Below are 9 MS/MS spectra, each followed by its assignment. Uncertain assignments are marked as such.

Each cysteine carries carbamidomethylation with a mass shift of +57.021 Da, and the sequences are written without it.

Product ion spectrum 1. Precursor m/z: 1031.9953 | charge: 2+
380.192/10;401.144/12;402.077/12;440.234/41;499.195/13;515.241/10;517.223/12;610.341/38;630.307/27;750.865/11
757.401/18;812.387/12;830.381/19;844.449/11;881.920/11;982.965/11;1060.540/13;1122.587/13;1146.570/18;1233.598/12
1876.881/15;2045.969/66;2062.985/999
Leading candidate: VSDSQLEASSSQSFGLGAHR - 0.90
Peaks accounted for: y4+ = 440.234; b5+ = 517.223; y6+ = 610.341; b6+ = 630.307; y7+ = 757.401; b8-H2O+ = 812.387; b8+ = 830.381; y8+ = 844.449; y11+ = 1146.570; y12+ = 1233.598; y18+ = 1876.881; p+ = 2062.985

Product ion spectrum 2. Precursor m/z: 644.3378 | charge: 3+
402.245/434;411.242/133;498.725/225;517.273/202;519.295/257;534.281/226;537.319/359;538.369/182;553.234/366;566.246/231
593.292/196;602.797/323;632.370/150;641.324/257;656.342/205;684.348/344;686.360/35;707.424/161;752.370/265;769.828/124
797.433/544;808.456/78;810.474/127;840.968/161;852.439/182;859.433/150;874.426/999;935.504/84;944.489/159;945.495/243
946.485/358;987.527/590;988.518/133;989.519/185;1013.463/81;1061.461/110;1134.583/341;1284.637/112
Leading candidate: KNAPCILFIDEIDAVGR - 0.90
Peaks accounted for: y4+ = 402.245; y5+ = 517.273; b6+ = 684.348; y13-NH3++ = 752.370; b7+ = 797.433; y8+ = 874.426; y10+ = 1134.583; b11-NH3+ = 1284.637

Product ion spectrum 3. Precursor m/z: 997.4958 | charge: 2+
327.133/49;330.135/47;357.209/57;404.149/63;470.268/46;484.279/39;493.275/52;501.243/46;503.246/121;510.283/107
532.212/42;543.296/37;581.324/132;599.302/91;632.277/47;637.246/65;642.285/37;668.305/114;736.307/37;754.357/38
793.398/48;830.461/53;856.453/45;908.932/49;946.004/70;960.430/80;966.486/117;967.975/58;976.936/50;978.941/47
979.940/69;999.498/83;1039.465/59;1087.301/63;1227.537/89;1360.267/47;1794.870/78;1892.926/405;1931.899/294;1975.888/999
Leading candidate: TPPTLAQFQQQIDSYEK - 0.90
Peaks accounted for: b5+ = 510.283; b6+ = 581.324; y6+ = 754.357; b8+ = 856.453; b9-H2O+ = 966.486; y16+ = 1892.926

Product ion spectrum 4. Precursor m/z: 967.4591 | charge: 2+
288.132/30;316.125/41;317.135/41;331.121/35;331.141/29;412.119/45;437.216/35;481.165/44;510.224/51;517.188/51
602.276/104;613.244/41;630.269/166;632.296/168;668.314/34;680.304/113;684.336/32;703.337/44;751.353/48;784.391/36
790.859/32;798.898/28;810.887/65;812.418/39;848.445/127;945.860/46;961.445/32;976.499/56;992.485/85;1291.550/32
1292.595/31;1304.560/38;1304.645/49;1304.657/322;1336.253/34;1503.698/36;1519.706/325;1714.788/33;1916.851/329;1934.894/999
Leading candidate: SQDADLPGSSGAPENLTFK - 0.90
Peaks accounted for: b3+ = 331.121; b5+ = 517.188; a6+ = 602.276; b6-NH3+ = 613.244; b6+ = 630.269; y7+ = 848.445; y9+ = 976.499; y13+ = 1304.645

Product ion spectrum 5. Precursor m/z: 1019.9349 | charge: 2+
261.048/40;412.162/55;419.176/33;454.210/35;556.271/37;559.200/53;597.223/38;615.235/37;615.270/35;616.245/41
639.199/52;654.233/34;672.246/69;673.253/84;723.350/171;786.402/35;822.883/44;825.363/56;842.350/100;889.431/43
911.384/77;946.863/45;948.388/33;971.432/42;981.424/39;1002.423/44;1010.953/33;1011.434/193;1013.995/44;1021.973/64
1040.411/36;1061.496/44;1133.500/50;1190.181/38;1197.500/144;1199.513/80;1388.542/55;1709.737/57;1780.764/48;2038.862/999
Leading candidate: EEAGGGGGGGISEEEAAQYDR - 0.90
Peaks accounted for: b8-H2O+ = 597.223; b8+ = 615.235; b9+ = 672.246; y6+ = 723.350; b11+ = 842.350; b12-H2O+ = 911.384; y8+ = 981.424; p-NH3++ = 1011.434; b13-H2O+ = 1040.411; y10+ = 1197.500; y18+ = 1709.737; y19+ = 1780.764; p+ = 2038.862

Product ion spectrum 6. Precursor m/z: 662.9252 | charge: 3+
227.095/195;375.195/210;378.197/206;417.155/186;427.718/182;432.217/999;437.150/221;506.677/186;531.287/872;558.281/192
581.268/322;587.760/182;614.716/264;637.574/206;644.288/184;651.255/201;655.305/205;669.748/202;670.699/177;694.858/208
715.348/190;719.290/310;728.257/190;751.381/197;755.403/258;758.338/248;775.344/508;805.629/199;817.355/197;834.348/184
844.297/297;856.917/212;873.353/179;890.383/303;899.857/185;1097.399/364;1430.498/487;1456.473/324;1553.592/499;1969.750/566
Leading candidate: RTEDCGHCDFCRDMK - 0.60
Peaks accounted for: b6+ = 719.290

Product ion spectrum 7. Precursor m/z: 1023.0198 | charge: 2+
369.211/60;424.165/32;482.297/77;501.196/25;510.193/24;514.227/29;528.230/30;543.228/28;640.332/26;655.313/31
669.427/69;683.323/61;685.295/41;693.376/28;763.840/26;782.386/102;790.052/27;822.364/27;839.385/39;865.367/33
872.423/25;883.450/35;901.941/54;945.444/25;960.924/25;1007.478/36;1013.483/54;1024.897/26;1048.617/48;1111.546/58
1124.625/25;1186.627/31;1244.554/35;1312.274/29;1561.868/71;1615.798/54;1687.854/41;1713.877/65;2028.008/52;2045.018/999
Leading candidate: SLMVDHVTEVSQWMVGVK - 0.90
Peaks accounted for: b12-NH3++ = 655.313; b6+ = 683.323; b7+ = 782.386; b8+ = 883.450; b10+ = 1111.546; y15+ = 1713.877

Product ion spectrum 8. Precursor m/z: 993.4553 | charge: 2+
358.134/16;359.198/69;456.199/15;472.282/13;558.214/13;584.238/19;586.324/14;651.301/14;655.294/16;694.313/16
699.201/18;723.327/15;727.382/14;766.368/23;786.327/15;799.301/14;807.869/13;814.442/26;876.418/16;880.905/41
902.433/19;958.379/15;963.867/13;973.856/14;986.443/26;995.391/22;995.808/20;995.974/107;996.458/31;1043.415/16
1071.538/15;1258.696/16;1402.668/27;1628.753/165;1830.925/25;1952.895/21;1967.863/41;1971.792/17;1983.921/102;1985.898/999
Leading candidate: PEMPEAMEQEEVNIPSR - 0.99
Peaks accounted for: y3+ = 359.198; y4+ = 472.282; b5+ = 584.238; y5+ = 586.324; y13++ = 766.368; b7+ = 786.327; y7+ = 814.442; b9+ = 1043.415; y9+ = 1071.538; y12+ = 1402.668; y14+ = 1628.753; p+ = 1985.898

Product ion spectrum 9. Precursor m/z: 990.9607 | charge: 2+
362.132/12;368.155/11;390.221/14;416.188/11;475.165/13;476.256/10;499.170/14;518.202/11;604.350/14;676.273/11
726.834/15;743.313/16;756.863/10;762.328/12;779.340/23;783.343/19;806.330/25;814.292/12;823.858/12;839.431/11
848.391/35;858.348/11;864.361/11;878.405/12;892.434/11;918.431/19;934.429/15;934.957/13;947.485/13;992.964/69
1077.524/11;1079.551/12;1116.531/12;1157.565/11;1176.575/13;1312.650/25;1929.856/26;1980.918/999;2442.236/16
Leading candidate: [Gln->pyro-Glu]-QDLEAEHVEVEDTTLNR - 0.90
Peaks accounted for: y5+ = 604.350; y13++ = 756.863; b7+ = 806.330; y8+ = 947.485; y10-H2O+ = 1157.565; y11+ = 1312.650; p+ = 1980.918

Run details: organism=Mus musculus. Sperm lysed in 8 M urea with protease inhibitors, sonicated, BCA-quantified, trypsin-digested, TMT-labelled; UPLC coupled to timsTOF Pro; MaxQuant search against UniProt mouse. Digest: trypsin. The instrument in this experiment was timsTOF Pro. The peak lists were processed by MaxQuant, which moves fragments of known charge to their 1+ m/z.